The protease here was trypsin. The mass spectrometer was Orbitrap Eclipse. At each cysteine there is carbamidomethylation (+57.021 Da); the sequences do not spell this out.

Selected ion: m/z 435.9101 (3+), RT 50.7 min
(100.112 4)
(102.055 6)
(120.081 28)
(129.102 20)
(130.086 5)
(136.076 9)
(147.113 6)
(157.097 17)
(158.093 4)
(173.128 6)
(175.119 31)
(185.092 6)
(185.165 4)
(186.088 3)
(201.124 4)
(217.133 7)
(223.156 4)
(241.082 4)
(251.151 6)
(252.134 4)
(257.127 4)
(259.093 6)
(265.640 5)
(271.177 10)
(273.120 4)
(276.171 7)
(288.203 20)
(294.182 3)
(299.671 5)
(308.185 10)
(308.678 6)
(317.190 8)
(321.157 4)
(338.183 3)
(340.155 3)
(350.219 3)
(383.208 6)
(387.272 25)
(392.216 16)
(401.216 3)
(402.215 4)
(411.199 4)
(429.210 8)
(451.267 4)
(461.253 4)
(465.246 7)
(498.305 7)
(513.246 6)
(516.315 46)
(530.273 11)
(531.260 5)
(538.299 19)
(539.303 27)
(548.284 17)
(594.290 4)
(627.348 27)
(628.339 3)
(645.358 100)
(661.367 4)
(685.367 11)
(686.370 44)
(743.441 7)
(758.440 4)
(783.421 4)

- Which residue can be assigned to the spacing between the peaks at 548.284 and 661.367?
  Taking the difference yields 113.083, in agreement with leucine or isoleucine (L/I), residue mass 113.084.

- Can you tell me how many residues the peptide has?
  Length: 11 residues.

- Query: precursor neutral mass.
  The calculation (m/z − 1.00728) × 3 returns 1304.708 Da.

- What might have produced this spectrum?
  1. FKGQSIEEVLR 99%

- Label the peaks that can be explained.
  y_1 at 175.119, y_2 at 288.203, y_3 at 387.272, y_4 at 516.315, y_5 at 645.358, y_6 at 758.440, b_2 at 276.171, b_4 at 461.253, b_5 at 548.284, b_6 at 661.367, y_1-NH3 at 158.093, y_2-NH3 at 271.177, y_4-H2O at 498.305, y_5-H2O at 627.348, b_5-H2O at 530.273, b_5-NH3 at 531.260, b_5-H2O²⁺ at 265.640, int(SI-CO) at 173.128, int(GQ) at 186.088, int(SI) at 201.124, int(EE-H2O) at 241.082, int(EE) at 259.093, int(GQS) at 273.120, int(KGQS) at 401.216, imm(E) at 102.055, imm(F) at 120.081

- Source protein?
  Uncharacterized protein (KIW84_061211, A0A9D5A426, Pisum sativum), residues 145 to 155.

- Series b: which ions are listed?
  b2, b4, b5 and b6.

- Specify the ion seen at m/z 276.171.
  m/z 276.171 is assigned as b_2, that is, the first 2 residues (FK), charge 1+.